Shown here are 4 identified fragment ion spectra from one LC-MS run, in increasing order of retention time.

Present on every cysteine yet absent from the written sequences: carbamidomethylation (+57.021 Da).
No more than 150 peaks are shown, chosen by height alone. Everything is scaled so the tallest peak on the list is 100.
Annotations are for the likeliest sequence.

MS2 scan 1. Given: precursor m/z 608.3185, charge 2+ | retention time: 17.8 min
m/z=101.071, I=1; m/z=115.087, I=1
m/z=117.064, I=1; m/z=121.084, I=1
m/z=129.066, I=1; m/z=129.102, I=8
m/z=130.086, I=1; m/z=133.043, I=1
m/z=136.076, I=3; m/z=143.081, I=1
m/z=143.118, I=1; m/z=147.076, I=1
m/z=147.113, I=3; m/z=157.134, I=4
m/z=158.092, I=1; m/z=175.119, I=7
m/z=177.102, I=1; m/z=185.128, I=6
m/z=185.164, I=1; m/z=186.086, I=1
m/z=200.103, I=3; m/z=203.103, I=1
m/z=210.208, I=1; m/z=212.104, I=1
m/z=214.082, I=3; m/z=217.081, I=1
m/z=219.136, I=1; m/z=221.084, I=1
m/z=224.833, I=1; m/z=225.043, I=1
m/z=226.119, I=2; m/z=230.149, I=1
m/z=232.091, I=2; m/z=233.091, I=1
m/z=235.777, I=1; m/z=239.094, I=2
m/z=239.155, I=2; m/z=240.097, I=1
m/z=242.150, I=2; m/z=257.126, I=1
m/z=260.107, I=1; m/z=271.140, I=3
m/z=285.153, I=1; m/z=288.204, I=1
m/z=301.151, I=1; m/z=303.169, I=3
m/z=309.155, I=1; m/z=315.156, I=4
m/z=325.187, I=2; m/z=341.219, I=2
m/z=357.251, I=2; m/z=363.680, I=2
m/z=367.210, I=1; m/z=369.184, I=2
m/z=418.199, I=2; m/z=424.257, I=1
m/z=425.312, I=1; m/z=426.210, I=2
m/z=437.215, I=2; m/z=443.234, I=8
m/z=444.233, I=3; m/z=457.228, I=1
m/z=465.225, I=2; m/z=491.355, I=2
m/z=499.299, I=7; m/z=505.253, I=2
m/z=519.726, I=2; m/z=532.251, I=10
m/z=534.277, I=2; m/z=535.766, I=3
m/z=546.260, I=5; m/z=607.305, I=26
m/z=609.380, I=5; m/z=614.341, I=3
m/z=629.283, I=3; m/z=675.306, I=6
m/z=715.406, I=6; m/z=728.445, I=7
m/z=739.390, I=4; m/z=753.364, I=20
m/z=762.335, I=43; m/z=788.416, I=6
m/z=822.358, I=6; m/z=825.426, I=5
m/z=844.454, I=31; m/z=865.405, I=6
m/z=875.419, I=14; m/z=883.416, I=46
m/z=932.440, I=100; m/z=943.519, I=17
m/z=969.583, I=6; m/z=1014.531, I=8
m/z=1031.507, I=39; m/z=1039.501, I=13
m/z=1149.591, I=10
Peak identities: 932.440 -> y9, 762.335 -> y7, 1031.507 -> y10, 875.419 -> y8, 175.119 -> y1, 185.128 -> b2, 675.306 -> y6, 546.260 -> y5, 157.134 -> a2, 418.199 -> y4, 341.219 -> b4, 158.092 -> y1-NH3, 257.126 -> int. QGA, 217.081 -> int. SE, 101.071 -> immonium Q, 186.086 -> int. QG
Proposed peptides:
1) ALVGLSEQGADR [secure]
Theoretical neutral mass: 1214.6255 Da
Explained intensity: 40%
Species: Chlamydomonas reinhardtii
Precursor neutral mass: 1214.622 Da
Probably co-isolated: AGAAVENAEIIR (2+, m/z 607.33): 129.066 -> b2, 200.103 -> b3, 271.140 -> b4, 288.204 -> y2, 715.406 -> y6, 844.454 -> y7, 943.519 -> y8

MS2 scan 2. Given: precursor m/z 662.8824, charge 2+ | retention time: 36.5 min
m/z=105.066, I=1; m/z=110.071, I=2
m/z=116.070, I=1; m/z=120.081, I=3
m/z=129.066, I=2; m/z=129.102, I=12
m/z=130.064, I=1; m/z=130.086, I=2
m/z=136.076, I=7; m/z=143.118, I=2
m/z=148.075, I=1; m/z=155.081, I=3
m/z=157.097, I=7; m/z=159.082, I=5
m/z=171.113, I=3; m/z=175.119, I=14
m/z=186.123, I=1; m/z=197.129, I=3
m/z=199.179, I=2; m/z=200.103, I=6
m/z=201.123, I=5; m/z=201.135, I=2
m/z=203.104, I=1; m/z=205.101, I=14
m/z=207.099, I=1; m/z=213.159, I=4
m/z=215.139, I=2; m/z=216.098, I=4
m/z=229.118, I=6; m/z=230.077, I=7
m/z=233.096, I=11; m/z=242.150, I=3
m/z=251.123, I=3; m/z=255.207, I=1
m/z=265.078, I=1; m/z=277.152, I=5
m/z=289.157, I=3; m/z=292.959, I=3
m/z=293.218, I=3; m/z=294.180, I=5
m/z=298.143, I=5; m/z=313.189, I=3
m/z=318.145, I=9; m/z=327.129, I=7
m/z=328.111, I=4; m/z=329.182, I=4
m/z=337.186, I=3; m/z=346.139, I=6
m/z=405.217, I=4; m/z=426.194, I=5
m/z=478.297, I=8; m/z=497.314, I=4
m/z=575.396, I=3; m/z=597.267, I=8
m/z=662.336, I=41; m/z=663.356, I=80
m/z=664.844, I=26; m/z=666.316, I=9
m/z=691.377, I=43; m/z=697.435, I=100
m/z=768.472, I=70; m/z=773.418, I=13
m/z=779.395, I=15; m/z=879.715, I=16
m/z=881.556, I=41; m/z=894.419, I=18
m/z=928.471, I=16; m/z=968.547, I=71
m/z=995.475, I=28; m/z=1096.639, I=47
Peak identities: 697.435 -> y6, 768.472 -> y7, 1096.639 -> y10, 881.556 -> y8, 779.395 -> b8-NH3, 175.119 -> y1, 229.118 -> b2, 426.194 -> b4-H2O, 201.123 -> a2, 298.143 -> b3-H2O, 329.182 -> int. SQL, 216.098 -> int. SQ, 242.150 -> int. QL, 313.189 -> int. QLA
Proposed peptides:
1) VESQLAPALLQR [probable]
Theoretical neutral mass: 1323.7510 Da
Explained intensity: 37%
Precursor neutral mass: 1323.750 Da

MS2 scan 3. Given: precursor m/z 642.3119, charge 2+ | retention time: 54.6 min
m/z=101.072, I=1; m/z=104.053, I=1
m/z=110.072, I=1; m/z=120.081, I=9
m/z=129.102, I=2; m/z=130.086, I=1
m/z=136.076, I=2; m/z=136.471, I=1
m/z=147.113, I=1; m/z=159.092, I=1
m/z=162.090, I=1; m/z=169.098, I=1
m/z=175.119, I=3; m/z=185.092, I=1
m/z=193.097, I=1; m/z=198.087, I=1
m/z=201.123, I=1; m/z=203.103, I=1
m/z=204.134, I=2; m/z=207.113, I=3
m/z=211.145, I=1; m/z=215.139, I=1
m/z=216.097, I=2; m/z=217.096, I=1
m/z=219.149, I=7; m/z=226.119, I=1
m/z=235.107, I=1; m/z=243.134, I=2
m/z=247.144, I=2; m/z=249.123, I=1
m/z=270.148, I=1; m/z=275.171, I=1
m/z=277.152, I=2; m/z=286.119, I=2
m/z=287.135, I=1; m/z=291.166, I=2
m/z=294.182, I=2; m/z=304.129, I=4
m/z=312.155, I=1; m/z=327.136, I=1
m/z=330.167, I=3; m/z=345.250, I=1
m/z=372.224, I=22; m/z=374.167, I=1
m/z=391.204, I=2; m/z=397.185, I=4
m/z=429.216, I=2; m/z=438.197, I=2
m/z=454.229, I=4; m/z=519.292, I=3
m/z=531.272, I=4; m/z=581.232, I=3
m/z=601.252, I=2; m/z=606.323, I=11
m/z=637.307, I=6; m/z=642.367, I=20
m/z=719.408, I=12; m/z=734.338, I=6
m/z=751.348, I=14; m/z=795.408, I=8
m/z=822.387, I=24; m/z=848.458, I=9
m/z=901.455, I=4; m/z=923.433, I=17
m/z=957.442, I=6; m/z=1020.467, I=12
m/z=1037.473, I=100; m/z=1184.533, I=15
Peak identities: 1037.473 -> y8, 822.387 -> y6, 923.433 -> y7, 1184.533 -> y9, 751.348 -> y5, 120.081 -> immonium F, 219.149 -> a2, 637.307 -> y4, 175.119 -> y1, 216.097 -> int. NT, 247.144 -> b2, 287.135 -> y2-NH3, 159.092 -> immonium W, 198.087 -> int. NT-H2O
Proposed peptides:
1) VFNTANWFER [secure]
Theoretical neutral mass: 1282.6095 Da
Explained intensity: 53%
Precursor neutral mass: 1282.609 Da

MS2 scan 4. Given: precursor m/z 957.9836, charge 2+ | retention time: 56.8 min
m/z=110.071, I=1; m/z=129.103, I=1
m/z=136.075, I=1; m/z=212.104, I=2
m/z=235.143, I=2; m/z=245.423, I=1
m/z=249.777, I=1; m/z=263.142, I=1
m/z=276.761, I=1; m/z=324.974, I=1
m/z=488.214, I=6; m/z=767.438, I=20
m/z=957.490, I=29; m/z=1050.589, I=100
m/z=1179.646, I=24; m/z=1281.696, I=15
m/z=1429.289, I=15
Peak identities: 1050.589 -> y10, 1179.646 -> y11, 767.438 -> y7, 488.214 -> int. PNFE, 212.104 -> int. PN, 235.143 -> a2, 263.142 -> b2, 136.075 -> immonium Y
Proposed peptides:
1) YVDPNFEPSVPVPEVAR [probable]
Theoretical neutral mass: 1913.9523 Da
Explained intensity: 71%
Species: Chlamydomonas reinhardtii
Precursor neutral mass: 1913.953 Da

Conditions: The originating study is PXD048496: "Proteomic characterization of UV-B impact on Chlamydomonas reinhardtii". Species of origin: Chlamydomonas reinhardtii. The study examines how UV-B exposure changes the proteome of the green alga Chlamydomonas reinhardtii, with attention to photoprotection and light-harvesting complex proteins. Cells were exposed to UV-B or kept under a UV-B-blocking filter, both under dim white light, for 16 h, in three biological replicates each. Sample details: material: cells, membrane-enriched pellet; treatment: control (UV-B blocked); time: 16 h; medium: High Salt Medium. The peptides come from proteins digested with trypsin. The instrument used was Q Exactive HF.